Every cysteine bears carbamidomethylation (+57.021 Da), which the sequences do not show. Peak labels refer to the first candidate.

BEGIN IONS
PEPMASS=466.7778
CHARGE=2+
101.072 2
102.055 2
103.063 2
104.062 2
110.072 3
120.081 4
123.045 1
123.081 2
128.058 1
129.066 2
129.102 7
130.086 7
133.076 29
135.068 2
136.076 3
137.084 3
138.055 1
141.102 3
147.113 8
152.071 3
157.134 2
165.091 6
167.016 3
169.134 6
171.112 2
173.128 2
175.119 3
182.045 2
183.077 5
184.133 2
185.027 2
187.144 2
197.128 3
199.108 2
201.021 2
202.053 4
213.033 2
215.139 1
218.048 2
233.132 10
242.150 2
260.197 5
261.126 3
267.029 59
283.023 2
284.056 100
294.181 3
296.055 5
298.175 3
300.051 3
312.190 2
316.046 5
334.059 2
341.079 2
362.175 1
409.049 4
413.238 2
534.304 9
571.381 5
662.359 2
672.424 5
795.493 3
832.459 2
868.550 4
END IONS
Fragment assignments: 147.113: y1 +K; 260.197: y2 +I; 571.381: y5 +PTI; 672.424: y6 +T; 261.126: b2 +M(ox)I; 362.175: b3 +T; 129.102: y1-H2O; 130.086: y1-NH3; 197.128: b2-CH4SO; 298.175: b3-CH4SO; 233.132: a2
Hits:
  M(ox)ITPTIIK 0.90
Explained intensity: 15%; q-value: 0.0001; Organism: Danio rerio; Neutral mass: 931.541 Da

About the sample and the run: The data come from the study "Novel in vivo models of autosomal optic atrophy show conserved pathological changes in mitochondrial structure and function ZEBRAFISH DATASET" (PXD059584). The sample analysed here came from Danio rerio. Experimental condition: material: larval heads. The digest was prepared with trypsin. Measurements were performed with Q Exactive as the instrument. Multiply charged fragments may be listed at their singly charged m/z, since the data were charge-deconvoluted.